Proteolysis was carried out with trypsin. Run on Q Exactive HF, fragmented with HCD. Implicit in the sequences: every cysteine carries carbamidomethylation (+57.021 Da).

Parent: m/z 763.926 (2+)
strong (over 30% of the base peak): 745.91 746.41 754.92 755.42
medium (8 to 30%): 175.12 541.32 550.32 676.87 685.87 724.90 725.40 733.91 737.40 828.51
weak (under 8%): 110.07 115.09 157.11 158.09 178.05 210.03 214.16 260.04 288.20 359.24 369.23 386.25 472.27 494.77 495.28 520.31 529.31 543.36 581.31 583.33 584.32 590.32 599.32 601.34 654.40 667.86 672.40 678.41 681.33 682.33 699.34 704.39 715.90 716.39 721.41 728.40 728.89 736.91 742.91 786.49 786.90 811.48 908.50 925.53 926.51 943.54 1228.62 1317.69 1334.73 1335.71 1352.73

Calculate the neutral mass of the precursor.
Evaluating 2 × (m/z − 1.00728) gives 1525.837 Da.

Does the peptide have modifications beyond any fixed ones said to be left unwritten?
No, nothing to report.

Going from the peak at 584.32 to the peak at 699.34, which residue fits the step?
They sit 115.02 apart, and that matches aspartate (D) (residue mass 115.03).

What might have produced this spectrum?
1. QLADRDRELAALR (prob. 0.99)

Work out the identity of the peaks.
* 157.11 = y1-H2O
* 158.09 = y1-NH3
* 175.12 = y1
* 214.16 = a2
* 288.20 = y2
* 359.24 = y3
* 472.27 = y8(2+)
* 541.32 = y9-H2O(2+)
* 543.36 = y5
* 550.32 = y9(2+)
* 584.32 = b5
* 599.32 = y10-NH3(2+)
* 654.40 = y6-H2O
* 667.86 = b12-H2O(2+)
* 672.40 = y6
* 676.87 = b12(2+)
* 681.33 = b6-H2O
* 699.34 = b6
* 754.92 = precursor-H2O(2+)
* 755.42 = precursor-NH3(2+)
* 811.48 = y7-NH3
* 828.51 = y7
* 925.53 = y8-H2O
* 926.51 = y8-NH3
* 943.54 = y8
* 1334.73 = b12-H2O
* 1335.71 = b12-NH3
* 1352.73 = b12

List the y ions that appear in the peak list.
y1, y2, y3, y5, y6, y7, y8 and y9.

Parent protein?
Putative Outer membrane protein, OmpA/MotB family (NITINOP_3176, A0A0S4L0I5), residues 92 to 104.

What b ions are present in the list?
b5, b6 and b12.

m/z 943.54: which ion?
The ion observed at m/z 943.54 is y8. It represents the last 8 residues (DRELAALR), charge 1+.